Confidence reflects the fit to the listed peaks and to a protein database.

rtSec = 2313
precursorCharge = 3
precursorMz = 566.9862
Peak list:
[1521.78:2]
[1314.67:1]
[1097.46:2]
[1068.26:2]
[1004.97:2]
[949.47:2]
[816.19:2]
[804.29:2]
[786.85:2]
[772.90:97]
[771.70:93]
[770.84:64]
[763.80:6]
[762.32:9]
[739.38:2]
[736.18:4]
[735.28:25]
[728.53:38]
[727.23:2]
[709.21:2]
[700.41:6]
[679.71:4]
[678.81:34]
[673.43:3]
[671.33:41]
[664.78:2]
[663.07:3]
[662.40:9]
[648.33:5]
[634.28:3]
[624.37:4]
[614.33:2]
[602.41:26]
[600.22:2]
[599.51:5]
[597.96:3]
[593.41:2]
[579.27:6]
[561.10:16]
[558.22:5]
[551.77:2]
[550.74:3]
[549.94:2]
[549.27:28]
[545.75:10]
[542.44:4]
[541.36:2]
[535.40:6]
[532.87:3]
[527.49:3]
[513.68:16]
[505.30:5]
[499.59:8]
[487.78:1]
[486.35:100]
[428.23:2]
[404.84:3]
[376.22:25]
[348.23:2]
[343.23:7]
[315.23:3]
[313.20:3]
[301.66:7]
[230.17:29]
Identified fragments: nothing assigned
Match: no confident match

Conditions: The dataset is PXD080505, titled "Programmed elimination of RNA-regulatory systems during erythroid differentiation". Species listed for the study: Homo sapiens and Mus musculus. Sorted reticulocytes lysed in urea, reduced/alkylated, chloroform-methanol precipitated, Trypsin/LysC digested, TMT labeled, pooled, basic pH reversed-phase fractionated (12 fractions), nanoLC on Accucore C18, Orbitrap Lumos/Ascend with FAIMS in SPS-MS3 mode. Conditions of this sample: material: sorted blood reticulocytes; method: TMT multiplexed, SPS-MS3 with FAIMS; fraction: BPRP fraction 04. Protein cleavage by trypsin. Fragmentation used: CID. Fragments were measured at unit resolution, so match them within 0.5 m/z.